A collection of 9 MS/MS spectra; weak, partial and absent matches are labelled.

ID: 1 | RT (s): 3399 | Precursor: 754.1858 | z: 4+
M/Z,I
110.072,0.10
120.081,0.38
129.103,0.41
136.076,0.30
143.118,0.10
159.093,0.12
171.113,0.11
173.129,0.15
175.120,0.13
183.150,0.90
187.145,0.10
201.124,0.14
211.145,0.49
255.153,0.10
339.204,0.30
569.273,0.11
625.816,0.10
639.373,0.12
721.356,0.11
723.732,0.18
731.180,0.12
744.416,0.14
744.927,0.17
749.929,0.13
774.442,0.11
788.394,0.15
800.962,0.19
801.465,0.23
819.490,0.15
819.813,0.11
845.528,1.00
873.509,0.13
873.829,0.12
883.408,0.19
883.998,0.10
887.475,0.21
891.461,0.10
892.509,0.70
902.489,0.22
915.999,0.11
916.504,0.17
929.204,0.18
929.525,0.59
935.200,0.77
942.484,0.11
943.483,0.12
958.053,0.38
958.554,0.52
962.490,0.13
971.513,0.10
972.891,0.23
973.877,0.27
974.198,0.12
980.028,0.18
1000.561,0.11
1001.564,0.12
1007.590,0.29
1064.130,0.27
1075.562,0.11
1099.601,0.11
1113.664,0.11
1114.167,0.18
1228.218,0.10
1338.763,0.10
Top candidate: PLQGYTQVLVKWLVQRGSDPVTIFLR
Probability correct: 99%
Modifications: none; Molecular formula: C141H225N37O36; Order taken from the database: T6-Q7, K11-W12, V14-D19, P20-L25
Fragment matches:
y_7: 845.528
a_2: 183.150
y_24^3: 935.200
y_23^3: 892.509
y_16^2+i: 958.554
b_2: 211.145
y_16^2: 958.053
Imm-F: 120.081
Imm-Y: 136.076
b_3: 339.204
y_17^2: 1007.590
y_18^2: 1064.130
y_14^2+i: 801.465
y_25^3: 972.891
b_8: 887.475
y_14^2: 800.962
y_19^2+i: 1114.167
b_19^3: 723.732
internal VT-28: 173.129
b_7: 788.394
internal VT: 201.124
y_13^2: 744.416
y_22^3: 873.509
y_1: 175.120
parent-17^4: 749.929
b_9+i: 1001.564
Imm-W: 159.093
b_9: 1000.561
y_19^2: 1113.664
y_21^2: 1228.218

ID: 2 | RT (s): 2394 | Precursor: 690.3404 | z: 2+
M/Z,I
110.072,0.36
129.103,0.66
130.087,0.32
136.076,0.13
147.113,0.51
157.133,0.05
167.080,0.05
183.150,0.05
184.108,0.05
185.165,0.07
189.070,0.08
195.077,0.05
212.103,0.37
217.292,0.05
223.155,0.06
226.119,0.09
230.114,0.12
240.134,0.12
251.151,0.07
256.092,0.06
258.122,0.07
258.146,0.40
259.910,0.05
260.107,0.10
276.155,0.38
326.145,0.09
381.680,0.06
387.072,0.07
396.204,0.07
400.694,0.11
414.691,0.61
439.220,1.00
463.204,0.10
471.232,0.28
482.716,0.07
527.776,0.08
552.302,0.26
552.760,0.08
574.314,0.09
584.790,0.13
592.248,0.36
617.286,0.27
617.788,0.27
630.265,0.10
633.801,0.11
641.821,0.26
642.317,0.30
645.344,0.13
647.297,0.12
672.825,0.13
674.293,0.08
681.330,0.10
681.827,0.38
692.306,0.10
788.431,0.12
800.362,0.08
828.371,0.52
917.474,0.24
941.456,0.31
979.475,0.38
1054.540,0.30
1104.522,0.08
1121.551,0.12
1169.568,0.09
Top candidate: PNNHEVHIYEK
Probability correct: 99%
Modifications: none; Molecular formula: C61H90N18O19; Order taken from the database: P1-N2, V6-H7
Fragment matches:
y_3: 439.220
y_1-18: 129.103
b_7^2: 414.691
b_7: 828.371
y_1: 147.113
y_2-18: 258.146
y_2: 276.155
parent-17^2: 681.827
b_2: 212.103
b_5: 592.248
Imm-H: 110.072
y_1-17: 130.087
b_8: 941.456
y_8: 1054.540
b_8^2: 471.232
b_10^2+i: 617.788
b_10^2: 617.286
y_4: 552.302
y_7: 917.474
Imm-Y: 136.076
y_9^2: 584.790
y_6: 788.431
b_4: 463.204
parent-18^2: 681.330
b_3: 326.145
b_9^2: 552.760
y_8^2: 527.776
b_6-17: 674.293
b_9: 1104.522
internal HI: 251.151
internal HI-28: 223.155
b_2-17: 195.077
a_2: 184.108

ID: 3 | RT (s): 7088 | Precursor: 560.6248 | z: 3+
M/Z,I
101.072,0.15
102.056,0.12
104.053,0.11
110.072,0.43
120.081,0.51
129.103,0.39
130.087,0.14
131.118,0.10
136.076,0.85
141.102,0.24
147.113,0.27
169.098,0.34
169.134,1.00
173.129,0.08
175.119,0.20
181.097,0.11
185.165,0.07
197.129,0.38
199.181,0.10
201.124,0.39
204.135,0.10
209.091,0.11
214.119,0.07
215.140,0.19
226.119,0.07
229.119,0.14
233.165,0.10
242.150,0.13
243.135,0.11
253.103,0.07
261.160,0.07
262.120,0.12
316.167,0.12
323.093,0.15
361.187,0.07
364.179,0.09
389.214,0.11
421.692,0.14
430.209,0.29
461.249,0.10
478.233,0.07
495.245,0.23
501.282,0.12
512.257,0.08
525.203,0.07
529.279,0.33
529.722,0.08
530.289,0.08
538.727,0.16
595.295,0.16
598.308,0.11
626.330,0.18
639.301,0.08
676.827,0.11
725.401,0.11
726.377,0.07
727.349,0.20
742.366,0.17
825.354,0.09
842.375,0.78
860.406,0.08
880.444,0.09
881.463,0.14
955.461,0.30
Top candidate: PVPAFNVIN[Deamidated]GGSHAGNK
Probability correct: 99%
Modifications: deamidation on N9; Molecular formula: C74H114N22O23; Order taken from the database: P1-V2, P3-N6, G10-H13, A14-N16
Fragment matches:
a_2: 169.134
y_9: 842.375
Imm-F: 120.081
Imm-H: 110.072
y_1-18: 129.103
internal IN[Deamidated]-28: 201.124
b_2: 197.129
internal PA: 169.098
internal PAFNV: 529.279
y_10: 955.461
internal PAFN: 430.209
y_1: 147.113
internal PA-28: 141.102
y_15^3: 495.245
y_8: 727.349
b_6: 626.330
y_15^2: 742.366
y_6-18: 595.295
y_9^2: 421.692
internal IN[Deamidated]: 229.119
y_1-17: 130.087
internal PAF: 316.167
internal FN: 262.120
y_4: 389.214
b_7: 725.401
y_9-17: 825.354
y_8^2: 364.179
y_10^2: 478.233
internal NV: 214.119
internal FNV: 361.187

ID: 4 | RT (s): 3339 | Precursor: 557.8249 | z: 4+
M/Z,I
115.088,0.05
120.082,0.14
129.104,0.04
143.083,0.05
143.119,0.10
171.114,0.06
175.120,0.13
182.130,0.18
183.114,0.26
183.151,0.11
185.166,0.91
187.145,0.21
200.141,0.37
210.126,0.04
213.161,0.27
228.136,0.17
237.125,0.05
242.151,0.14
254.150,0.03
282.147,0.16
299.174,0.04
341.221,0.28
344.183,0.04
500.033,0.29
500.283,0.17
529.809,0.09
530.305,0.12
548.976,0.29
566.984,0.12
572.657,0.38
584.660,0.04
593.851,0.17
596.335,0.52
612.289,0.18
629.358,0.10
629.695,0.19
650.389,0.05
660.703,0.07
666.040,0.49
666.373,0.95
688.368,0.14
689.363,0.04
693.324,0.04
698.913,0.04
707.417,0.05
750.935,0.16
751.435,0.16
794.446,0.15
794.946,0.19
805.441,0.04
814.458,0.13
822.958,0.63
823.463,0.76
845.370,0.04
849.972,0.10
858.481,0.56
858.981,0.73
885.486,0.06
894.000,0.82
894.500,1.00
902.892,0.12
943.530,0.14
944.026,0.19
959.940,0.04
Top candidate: VIQ[Deamidated]VAAGSSNLKRVTLELGGKS
Probability correct: 65%
Alternatives: VIQVAAGSSNLKRVTLELGGKS via the M+1 peak (prob. 25%)
Fragment matches for the first candidate:
y_18^2: 894.500
a_2: 185.166
y_16^2: 823.463
y_17^2: 858.981
b_2: 213.161
y_19^3: 629.695
y_19^2: 944.026
y_15^2: 794.946
y_14^2: 751.435
internal VAA: 242.151
y_16-18^2: 814.458
y_10^2: 530.305
y_17-18^2: 849.972
y_18-18^2: 885.486
internal TLE: 344.183
y_13-18^2: 698.913

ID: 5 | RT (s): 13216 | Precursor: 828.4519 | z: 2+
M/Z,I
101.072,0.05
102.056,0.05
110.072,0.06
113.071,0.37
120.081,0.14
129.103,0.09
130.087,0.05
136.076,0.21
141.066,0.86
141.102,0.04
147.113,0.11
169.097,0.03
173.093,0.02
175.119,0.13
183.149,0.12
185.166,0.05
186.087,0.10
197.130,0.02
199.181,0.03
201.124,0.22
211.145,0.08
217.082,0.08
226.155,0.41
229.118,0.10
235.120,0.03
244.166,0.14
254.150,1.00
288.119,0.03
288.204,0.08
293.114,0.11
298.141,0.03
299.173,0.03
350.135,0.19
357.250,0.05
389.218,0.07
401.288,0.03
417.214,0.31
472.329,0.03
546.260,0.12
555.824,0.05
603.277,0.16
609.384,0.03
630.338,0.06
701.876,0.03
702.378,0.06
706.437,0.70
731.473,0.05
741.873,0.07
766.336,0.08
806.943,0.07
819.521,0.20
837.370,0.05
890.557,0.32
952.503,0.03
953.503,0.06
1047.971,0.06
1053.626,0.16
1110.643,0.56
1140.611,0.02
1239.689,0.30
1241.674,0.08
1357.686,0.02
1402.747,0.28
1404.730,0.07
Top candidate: [Carbamyl]-PIYEGYALPHAILR
Probability correct: 99%
Modifications: carbamylation on the N-terminus; Molecular formula: C78H118N20O20; Order taken from the database: none
Fragment matches:
b_2: 254.150
b_1: 141.066
y_6: 706.437
y_10: 1110.643
a_2: 226.155
a_1: 113.071
y_8: 890.557
b_3: 417.214
y_11: 1239.689
y_12: 1402.747
Imm-Y: 136.076
y_7: 819.521
internal YEG: 350.135
b_5: 603.277
y_9: 1053.626
y_1: 175.119
b_4: 546.260
internal LP-28: 183.149
internal YE: 293.114
y_2: 288.204
b_6: 766.336
internal LP: 211.145
a_3: 389.218
Imm-H: 110.072
Imm-E: 102.056
b_7: 837.370
y_10^2: 555.824
y_3: 401.288
y_5: 609.384
y_12^2: 701.876
y_4: 472.329
internal PH: 235.120

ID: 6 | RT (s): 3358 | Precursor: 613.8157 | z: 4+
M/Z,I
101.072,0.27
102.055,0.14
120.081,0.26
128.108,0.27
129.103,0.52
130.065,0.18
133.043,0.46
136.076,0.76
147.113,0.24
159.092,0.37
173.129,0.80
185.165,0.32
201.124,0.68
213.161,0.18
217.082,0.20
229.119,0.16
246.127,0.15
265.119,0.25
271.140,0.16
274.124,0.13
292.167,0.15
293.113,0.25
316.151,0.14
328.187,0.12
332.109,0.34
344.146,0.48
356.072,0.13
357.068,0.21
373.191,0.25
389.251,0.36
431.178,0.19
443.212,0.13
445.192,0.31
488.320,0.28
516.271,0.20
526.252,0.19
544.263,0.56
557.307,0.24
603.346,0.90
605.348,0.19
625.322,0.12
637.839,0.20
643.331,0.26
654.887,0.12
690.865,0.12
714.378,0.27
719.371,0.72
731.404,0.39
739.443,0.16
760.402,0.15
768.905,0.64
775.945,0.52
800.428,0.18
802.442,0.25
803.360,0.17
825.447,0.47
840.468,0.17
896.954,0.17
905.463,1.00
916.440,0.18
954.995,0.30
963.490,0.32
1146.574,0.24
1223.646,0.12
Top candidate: VTDDLVC[Carbamidomethyl]LVYKTDQAQ[Deamidated]DVKKI
Probability correct: 45%
Alternatives: VTDDLVC[Carbamidomethyl]LVYKTDQ[Deamidated]AQDVKKI (prob. 40%)
Fragment matches for the first candidate:
y_15^2: 905.463
a_2: 173.129
Imm-Y: 136.076
y_12^2: 719.371
b_2: 201.124
y_13^2: 768.905
b_5: 544.263
internal DDL: 344.146
y_14^2: 825.447
Imm-C(cam): 133.043
internal TDD: 332.109
internal TDDL: 445.192
y_16^2: 954.995
Imm-Q: 101.072
b_6: 643.331
internal LVC[Carbamidomethyl]: 373.191
y_11^2: 637.839
b_4: 431.178
b_5-18: 526.252
b_8: 916.440
b_7: 803.360
y_15-17^2: 896.954
y_13-17^2: 760.402
b_3: 316.151
internal DDLV: 443.212
b_6-18: 625.322
internal DLV: 328.187

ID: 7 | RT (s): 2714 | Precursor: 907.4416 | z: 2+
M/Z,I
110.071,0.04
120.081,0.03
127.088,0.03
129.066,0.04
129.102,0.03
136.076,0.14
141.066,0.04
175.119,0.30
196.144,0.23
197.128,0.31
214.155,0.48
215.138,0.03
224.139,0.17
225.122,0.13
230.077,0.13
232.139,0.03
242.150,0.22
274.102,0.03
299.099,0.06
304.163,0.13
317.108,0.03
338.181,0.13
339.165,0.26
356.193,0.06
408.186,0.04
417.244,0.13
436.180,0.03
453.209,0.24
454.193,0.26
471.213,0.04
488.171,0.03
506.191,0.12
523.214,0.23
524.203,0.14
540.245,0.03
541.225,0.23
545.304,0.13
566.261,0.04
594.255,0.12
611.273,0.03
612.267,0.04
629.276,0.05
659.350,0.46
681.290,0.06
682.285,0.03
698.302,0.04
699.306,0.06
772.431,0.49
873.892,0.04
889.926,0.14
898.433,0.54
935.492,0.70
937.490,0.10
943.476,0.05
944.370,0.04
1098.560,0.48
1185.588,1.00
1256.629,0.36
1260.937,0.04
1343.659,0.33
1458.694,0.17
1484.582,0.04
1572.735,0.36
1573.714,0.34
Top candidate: QLNDSASYYLNQLER
Probability correct: 99%
Modifications: none; Molecular formula: C78H120N22O28; Order taken from the database: Q1-L2
Fragment matches:
y_9: 1185.588
y_7: 935.492
parent-18^2: 898.433
y_6: 772.431
y_8: 1098.560
a_2: 214.155
y_5: 659.350
y_10: 1256.629
y_13: 1572.735
y_11: 1343.659
y_1: 175.119
b_3-17: 339.165
b_4-17: 454.193
b_4-18: 453.209
b_5-17: 541.225
b_2: 242.150
y_12: 1458.694
b_2-18: 224.139
Imm-Y: 136.076
b_2-17: 225.122
internal ND: 230.077
b_3-18: 338.181
y_4: 545.304
y_3: 417.244
y_2: 304.163
b_3: 356.193
internal NDS-18: 299.099
b_6-17: 612.267
b_4: 471.213
b_7-18: 698.302
b_5-18: 540.245
b_6-18: 611.273
internal DSA: 274.102
internal NDS: 317.108

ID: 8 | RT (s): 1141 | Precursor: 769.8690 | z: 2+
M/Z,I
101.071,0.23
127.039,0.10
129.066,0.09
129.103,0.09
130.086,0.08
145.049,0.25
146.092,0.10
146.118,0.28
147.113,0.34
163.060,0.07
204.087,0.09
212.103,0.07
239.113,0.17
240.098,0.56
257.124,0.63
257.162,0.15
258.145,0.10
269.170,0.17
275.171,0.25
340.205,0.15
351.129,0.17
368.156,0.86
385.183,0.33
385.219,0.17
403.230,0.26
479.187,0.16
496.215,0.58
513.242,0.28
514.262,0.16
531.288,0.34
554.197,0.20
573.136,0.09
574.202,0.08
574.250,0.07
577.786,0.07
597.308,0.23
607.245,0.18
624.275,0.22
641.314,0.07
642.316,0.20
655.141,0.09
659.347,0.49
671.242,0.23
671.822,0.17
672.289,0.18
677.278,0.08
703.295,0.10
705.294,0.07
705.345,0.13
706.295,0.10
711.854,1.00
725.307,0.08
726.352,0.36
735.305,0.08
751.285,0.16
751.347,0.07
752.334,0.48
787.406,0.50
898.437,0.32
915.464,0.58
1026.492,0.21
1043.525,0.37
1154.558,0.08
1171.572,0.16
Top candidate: [Gln->pyro-Glu]-QQQQQQQQQQQK
Probability correct: 99%
Modifications: cyclisation to pyroglutamate on the N-terminus; Molecular formula: C61H99N23O24; Order taken from the database: Q1-Q2
Fragment matches:
b_3: 368.156
internal QQ: 257.124
b_4: 496.215
y_7: 915.464
b_2: 240.098
y_6: 787.406
y_5: 659.347
b_6: 752.334
y_8: 1043.525
y_4: 531.288
y_1: 147.113
internal QQQ: 385.183
y_7-17: 898.437
internal QQQQ: 513.242
y_3: 403.230
y_2: 275.171
Imm-Q: 101.071
b_5: 624.275
y_8-17: 1026.492
y_5-17: 642.316
b_5-17: 607.245
b_3-17: 351.129
y_3-18: 385.219
y_4-17: 514.262
b_4-17: 479.187
y_9: 1171.572
y_2-18: 257.162
y_2-17: 258.145
y_1-18: 129.103
b_6-17: 735.305
y_1-17: 130.086
y_9-17: 1154.558
a_2: 212.103
y_9-17^2: 577.786

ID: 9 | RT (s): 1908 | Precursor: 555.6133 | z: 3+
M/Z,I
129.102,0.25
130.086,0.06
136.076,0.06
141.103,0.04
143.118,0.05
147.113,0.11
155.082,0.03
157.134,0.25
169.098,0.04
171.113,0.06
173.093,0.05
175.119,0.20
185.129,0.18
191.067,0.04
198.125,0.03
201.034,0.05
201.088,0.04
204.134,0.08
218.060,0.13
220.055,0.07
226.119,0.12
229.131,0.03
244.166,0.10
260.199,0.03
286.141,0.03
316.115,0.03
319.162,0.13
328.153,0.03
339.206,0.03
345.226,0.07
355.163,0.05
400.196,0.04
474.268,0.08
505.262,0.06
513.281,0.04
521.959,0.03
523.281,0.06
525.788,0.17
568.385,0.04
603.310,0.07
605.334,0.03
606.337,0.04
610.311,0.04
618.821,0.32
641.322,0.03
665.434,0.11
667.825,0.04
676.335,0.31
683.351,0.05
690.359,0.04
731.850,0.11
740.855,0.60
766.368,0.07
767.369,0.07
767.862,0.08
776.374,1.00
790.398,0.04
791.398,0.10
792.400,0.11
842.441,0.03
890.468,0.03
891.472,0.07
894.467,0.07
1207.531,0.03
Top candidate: IAEDADRKYEEVAR
Probability correct: 99%
Modifications: none; Molecular formula: C70H113N21O26; Order taken from the database: A5-D6, V12-A13
Fragment matches:
y_13^2: 776.374
y_12^2: 740.855
y_10^2: 618.821
y_11^2: 676.335
a_2: 157.134
y_1: 175.119
b_2: 185.129
y_8^2: 525.788
y_12-18^2: 731.850
y_13-17^2: 767.862
y_4: 474.268
y_7: 894.467
y_13-18^2: 767.369
y_5: 603.310
y_6: 766.368
y_3: 345.226
Imm-Y: 136.076
internal VA: 171.113
internal VA-28: 143.118
internal AE-28: 173.093
internal AE: 201.088
y_11-17^2: 667.825
y_10-17^2: 610.311
y_2-17: 229.131
internal AED: 316.115

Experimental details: The sample derives from Homo sapiens. How were the ions fragmented? By HCD.